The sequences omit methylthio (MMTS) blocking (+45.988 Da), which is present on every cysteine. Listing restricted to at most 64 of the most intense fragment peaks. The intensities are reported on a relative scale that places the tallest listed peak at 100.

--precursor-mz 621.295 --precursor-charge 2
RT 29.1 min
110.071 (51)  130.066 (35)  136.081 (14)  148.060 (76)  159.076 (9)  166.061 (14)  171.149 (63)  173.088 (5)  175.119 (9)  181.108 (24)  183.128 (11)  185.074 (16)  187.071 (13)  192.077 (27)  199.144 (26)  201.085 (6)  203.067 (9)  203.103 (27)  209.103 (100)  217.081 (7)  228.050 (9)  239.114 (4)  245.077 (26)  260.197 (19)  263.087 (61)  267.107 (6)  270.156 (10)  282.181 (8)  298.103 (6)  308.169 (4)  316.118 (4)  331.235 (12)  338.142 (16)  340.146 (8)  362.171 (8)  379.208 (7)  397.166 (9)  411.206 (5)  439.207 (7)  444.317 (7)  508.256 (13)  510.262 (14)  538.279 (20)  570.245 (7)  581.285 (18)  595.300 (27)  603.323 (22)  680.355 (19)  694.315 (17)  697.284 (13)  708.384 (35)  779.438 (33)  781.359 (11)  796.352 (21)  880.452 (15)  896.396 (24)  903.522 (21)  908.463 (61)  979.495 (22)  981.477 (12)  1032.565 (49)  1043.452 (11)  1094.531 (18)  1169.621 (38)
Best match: VVAMHGLAEADE (near certain)
Elemental formula: C52H84N14O19S
Cleavages seen: 7 of 11
Observed mass: 1240.575 Da
Ions assigned: y1 148.06, y2 263.09, y10 1043.45, b2 199.14, b5 538.28, b6 595.30, b7 708.38, b9 908.46, b10 979.50, b11 1094.53, y2-H2O 245.08, a2 171.15, int. AD-CO 159.08, int. AD 187.07, int. AE 201.09, int. HGL 308.17, int. AMH 340.15, int. HGLA 379.21, int. AMHG 397.17, imm(H) 110.07

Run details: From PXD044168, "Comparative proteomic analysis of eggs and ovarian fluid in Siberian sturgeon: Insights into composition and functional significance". Sampled organism(s): Acipenser baerii. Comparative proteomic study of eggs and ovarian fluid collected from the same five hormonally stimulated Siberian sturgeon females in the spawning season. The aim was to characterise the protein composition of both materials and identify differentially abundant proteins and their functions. Enzyme: trypsin. Instrument: Orbitrap Exploris 480.